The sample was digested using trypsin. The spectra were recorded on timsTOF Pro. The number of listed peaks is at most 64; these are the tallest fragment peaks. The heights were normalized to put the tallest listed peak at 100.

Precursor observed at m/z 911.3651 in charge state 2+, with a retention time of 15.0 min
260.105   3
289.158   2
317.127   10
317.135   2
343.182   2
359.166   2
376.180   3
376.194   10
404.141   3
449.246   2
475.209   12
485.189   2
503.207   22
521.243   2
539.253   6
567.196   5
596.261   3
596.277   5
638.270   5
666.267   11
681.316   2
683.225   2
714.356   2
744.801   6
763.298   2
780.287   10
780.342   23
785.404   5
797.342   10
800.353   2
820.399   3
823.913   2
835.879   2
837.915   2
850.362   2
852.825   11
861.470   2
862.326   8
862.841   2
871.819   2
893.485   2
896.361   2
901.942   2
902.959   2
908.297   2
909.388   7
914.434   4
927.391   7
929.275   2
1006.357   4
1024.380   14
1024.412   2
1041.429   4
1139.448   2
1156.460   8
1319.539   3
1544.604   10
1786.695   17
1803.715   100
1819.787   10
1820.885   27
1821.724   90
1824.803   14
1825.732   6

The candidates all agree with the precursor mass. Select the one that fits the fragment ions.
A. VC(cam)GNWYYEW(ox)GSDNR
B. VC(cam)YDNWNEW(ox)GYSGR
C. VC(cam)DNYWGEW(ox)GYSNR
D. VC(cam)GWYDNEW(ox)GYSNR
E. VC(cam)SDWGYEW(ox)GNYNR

VC(cam)GWYDNEW(ox)GYSNR, listed as D. Count of matched b and y ions: 3 for A, 2 for B, 7 for C, 13 for D and 2 for E.

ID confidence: 90%
Marked peaks: 289.16 y2; 376.19 y3; 539.25 y4; 596.28 y5; 927.39 y7; 1041.43 y8; 1156.46 y9; 1319.54 y10; 260.11 b2; 317.13 b3; 503.21 b4; 666.27 b5; 1024.38 b8; 359.17 y3-NH3; 521.24 y4-H2O; 780.34 y6-H2O; 909.39 y7-H2O; 1024.41 y8-NH3; 1139.45 y9-NH3; 744.80 y11-NH3++; 1544.60 y12-H2O; 852.83 y13-H2O++; 485.19 b4-H2O; 1006.36 b8-H2O; 475.21 a4; 638.27 a5; 1821.72 parent; 567.20 internal C(cam)GWY